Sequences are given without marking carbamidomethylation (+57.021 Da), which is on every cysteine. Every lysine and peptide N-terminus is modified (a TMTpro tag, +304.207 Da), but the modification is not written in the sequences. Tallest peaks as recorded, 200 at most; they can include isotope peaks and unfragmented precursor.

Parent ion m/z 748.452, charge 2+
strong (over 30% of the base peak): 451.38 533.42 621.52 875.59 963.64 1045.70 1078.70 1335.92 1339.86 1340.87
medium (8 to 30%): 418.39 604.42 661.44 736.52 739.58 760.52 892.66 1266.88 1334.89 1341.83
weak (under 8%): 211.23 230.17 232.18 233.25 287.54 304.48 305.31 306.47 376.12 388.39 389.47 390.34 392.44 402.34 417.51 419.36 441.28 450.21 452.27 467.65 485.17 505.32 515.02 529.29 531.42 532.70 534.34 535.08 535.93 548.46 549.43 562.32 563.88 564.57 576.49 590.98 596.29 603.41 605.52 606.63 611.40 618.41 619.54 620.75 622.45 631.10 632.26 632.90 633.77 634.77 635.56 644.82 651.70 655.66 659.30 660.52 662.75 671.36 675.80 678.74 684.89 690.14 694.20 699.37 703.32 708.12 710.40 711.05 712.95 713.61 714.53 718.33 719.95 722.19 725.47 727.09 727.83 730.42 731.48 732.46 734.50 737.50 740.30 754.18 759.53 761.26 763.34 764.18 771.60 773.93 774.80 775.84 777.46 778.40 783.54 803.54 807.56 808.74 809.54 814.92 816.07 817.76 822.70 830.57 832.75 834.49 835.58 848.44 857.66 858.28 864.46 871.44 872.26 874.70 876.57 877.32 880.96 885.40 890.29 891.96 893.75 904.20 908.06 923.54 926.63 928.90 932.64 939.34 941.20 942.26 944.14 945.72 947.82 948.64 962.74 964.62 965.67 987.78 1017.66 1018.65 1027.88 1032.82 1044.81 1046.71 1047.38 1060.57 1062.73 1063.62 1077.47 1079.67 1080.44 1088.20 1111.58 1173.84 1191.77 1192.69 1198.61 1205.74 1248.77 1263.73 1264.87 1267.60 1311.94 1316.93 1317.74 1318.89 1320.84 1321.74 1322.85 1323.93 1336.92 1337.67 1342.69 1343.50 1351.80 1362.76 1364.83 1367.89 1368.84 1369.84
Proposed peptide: IDAGVDGIK [secure]
Formula: C54[13C]14H116N12[15N]4O20 | Calculated mass: 1494.8903 Da | Share of listed intensity explained: 65% | Bond coverage: 8 of 8 | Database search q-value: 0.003 | Protein: Inosine-5'-monophosphate dehydrogenase (guaB, A0A5P2BEJ5) | Taxon: Streptomyces venezuelae | Order taken from the database: none
Marked peaks: a1 (390.34), b1 (418.39), b1 isotope (419.36), y1 (451.38), y1 isotope (452.27), b2 (533.42), b2 isotope (534.34), y2 (564.57), b3 (604.42), b3 isotope (605.52), y3 (621.52), y3 isotope (622.45), b4 (661.44), a5 (732.46), y4 (736.52), y4 isotope (737.50), prec-18(2+) (739.58), b5 (760.52), y5 (835.58), y6-18 (874.70), b6 (875.59), b6 isotope (876.57), y6 (892.66), y6 isotope (893.75), b7 (932.64), y7 (963.64), y7 isotope (964.62), a8 (1017.66), b8 (1045.70), b8 isotope (1046.71), y8 (1078.70), y8 isotope (1079.67)

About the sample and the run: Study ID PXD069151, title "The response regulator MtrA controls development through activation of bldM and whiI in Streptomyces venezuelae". In terms of species, the sample is from Streptomyces venezuelae. The study asks how the response regulator MtrA controls development in Streptomyces venezuelae, whose deletion mutant is bald on R2YE but sporulates on MYM agar. Wild-type and mtrA deletion strains were grown on MYM or R2YE (without glucose) agar and compared by TMT-multiplexed proteomics. Recorded for this sample: strain: NRRL B-65442; material: mycelium from agar colonies; time: 5 days; mixed channels: wild type and mtrA deletion, each on MYM agar and R2YE agar; genome: NZ_CP018074.1. The protein sample was treated with trypsin for digestion. Peptides were fragmented with CID and the spectra were recorded on Orbitrap Eclipse. Fragment tolerance: 0.5 m/z.